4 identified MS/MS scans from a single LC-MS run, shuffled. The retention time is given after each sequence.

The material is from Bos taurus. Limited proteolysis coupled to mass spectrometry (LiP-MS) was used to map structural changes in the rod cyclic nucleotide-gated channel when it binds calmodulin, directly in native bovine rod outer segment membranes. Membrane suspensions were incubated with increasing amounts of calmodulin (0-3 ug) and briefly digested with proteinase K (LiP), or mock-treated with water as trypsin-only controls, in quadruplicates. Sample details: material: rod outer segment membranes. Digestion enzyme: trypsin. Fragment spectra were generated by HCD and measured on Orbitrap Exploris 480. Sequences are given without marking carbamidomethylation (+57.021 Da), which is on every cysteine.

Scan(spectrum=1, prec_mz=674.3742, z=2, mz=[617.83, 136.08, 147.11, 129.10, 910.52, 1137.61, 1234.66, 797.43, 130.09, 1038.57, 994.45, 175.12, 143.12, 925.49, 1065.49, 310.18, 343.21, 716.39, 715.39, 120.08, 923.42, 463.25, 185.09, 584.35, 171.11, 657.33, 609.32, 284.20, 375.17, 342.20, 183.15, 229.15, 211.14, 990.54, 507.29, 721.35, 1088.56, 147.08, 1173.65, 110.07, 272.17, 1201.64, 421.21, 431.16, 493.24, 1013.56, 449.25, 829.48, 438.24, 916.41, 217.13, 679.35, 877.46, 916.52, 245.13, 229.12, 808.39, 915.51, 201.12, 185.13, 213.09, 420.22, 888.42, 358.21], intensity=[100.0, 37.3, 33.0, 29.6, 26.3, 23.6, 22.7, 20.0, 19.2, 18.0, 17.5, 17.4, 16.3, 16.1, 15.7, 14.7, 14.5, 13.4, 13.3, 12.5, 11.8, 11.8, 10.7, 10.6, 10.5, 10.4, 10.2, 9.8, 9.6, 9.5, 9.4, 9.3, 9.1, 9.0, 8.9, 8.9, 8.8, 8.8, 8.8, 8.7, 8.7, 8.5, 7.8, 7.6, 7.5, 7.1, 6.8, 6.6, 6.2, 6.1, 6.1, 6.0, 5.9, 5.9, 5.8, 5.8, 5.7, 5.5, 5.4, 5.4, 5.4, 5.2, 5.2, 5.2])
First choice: IPFIRPADQYK (confident)
Fragment ions: immonium F 120.08, y1-H2O 129.10, y1-NH3 130.09, immonium Y 136.08, y1 147.11, a2 183.15, b2 211.14, internal PF-CO 217.13, internal PF 245.13, y2 310.18, b3 358.21, y3-H2O 420.22, y3-NH3 421.21, y3 438.24, y10-NH3++ 609.32, y10++ 617.83, y6 721.35, y7 877.46, b8 910.52, y8 990.54, b9 1038.57, y9 1137.61, a10 1173.65, b10 1201.64, y10 1234.66
Probably co-isolated: GILAADESVGSMAK, 2+, precursor 674.84. Ions: b2 171.11, b3 284.20, y5 493.24, y7 679.35, y8 808.39, y9 923.42, y10 994.45, y11 1065.49
Retention time: 68.5 min

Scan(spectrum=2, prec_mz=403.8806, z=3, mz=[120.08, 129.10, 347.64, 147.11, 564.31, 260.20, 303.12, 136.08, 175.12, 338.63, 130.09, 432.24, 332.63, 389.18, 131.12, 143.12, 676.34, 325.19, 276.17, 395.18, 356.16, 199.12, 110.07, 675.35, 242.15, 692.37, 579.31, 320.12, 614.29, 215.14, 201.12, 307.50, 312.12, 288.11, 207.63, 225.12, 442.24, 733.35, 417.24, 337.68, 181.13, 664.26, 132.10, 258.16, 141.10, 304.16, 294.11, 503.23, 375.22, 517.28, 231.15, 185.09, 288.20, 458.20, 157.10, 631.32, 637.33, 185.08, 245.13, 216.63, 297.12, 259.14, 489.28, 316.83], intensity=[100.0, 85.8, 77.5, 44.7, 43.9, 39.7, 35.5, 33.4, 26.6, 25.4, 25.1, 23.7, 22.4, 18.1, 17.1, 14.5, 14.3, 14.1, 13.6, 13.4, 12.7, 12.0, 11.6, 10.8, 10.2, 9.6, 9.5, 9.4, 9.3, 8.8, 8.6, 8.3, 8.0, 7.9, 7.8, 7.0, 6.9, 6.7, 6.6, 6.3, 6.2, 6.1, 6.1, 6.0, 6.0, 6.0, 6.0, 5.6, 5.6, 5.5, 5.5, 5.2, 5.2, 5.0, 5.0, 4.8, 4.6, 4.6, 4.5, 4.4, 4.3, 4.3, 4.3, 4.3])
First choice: KFPSGNFGDIK (confident)
Fragment ions: immonium F 120.08, y1-H2O 129.10, y1-NH3 130.09, y1 147.11, b2-H2O 258.16, b5++ 259.14, y2 260.20, b2 276.17, internal FGD 320.12, internal PSGN 356.16, y3 375.22, y4 432.24, b4-H2O 442.24, a5 489.28, internal PSGNF 503.23, b5 517.28, y5 579.31, b6-NH3 614.29, b6 631.32, y6-H2O 675.35, y7-NH3 733.35
Retention time: 62.0 min

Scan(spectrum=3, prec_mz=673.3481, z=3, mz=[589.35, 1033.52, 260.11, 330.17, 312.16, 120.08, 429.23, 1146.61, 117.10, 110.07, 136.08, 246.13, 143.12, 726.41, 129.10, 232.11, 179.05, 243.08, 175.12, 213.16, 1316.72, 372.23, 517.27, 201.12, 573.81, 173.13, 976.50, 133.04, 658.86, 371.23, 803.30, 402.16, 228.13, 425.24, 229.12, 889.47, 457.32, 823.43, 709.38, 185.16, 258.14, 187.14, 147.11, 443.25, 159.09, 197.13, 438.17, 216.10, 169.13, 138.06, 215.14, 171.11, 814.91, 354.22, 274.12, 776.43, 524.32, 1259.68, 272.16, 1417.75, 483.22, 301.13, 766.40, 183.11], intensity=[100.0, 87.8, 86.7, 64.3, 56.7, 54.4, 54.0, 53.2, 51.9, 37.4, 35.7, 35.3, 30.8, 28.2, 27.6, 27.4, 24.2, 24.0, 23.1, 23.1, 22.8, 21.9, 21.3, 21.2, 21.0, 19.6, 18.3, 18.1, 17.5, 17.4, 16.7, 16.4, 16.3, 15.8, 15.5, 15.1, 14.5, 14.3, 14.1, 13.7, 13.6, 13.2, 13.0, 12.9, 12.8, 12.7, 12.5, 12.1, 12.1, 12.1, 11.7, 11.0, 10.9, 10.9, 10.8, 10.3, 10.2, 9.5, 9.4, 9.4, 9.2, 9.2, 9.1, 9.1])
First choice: VCINNTGLLGSYHPGIFR (confident)
Fragment ions: immonium H 110.07, immonium F 120.08, immonium C(cam) 133.04, immonium Y 136.08, internal GL-CO 143.12, internal GL 171.11, y1 175.12, internal NT 216.10, internal IN 228.13, a2 232.11, internal CI-CO 246.13, internal LGS 258.14, b2 260.11, internal TGL 272.16, internal CI 274.12, internal YH 301.13, internal LLGS 371.23, y9++ 517.27, y10++ 573.81, y5 589.35, y12++ 658.86, y13++ 709.38, y6 726.41, y14++ 766.40, y15-NH3++ 814.91, y15++ 823.43, y7 889.47, y8 976.50, y9 1033.52, y10 1146.61, y11 1259.68, y12 1316.72, y13 1417.75
Retention time: 100.2 min

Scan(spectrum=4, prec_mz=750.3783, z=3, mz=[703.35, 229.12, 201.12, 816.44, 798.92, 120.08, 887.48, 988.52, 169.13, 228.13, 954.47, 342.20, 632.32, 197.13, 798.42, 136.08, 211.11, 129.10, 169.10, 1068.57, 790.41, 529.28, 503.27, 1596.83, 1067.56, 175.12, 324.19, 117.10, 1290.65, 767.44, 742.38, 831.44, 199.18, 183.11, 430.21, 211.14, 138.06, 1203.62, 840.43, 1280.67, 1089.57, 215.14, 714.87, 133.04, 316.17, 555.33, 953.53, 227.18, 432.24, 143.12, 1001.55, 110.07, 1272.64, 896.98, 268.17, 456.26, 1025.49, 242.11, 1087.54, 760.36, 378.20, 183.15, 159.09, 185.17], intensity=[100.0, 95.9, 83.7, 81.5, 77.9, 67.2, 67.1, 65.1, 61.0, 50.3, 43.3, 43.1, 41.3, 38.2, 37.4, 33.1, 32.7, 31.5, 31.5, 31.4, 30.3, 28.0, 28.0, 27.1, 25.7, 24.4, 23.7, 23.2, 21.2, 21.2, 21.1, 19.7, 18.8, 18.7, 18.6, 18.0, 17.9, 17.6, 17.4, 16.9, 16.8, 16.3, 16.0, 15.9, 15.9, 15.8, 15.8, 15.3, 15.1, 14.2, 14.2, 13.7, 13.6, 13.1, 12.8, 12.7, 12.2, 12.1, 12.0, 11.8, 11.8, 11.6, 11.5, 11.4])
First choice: VERAVCMLSNTTAIAEAWAR (confident)
Fragment ions: immonium C(cam) 133.04, immonium W 159.09, y1 175.12, a2 201.12, b2-H2O 211.11, b2 229.12, y3 432.24, b4 456.26, y4 503.27, b5 555.33, y5 632.32, y6 703.35, y7-H2O 798.42, y7 816.44, y8 887.48, y9 988.52, y10 1089.57, y11 1203.62, y12-H2O 1272.64, y12 1290.65
Retention time: 122.4 min